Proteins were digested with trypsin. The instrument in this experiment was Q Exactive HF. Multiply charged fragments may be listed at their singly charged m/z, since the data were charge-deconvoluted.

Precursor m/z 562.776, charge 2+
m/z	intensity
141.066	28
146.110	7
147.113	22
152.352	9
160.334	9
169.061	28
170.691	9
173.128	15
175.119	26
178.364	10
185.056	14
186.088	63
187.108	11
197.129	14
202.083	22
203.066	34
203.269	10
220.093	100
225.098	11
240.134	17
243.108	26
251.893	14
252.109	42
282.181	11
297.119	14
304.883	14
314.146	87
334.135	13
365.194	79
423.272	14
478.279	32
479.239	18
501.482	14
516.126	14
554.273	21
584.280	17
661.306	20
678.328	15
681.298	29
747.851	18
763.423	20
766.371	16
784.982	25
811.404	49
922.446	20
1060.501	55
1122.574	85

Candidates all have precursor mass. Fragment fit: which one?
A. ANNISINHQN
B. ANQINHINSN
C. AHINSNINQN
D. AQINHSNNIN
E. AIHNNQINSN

B.

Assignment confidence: 99%
Interpreted peaks: 169.061 is b2-NH3, 186.088 is b2, 202.083 is y2-H2O, 203.066 is y2-NH3, 220.093 is y2, 243.108 is NQ internal, 252.109 is NH internal, 297.119 is b3-NH3, 314.146 is b3, 334.135 is y3, 365.194 is INH internal, 478.279 is INHI internal, 479.239 is NHIN internal, 584.280 is y5, 661.306 is b6-NH3, 678.328 is b6, 681.298 is y6-NH3, 811.404 is y7, 922.446 is y8-NH3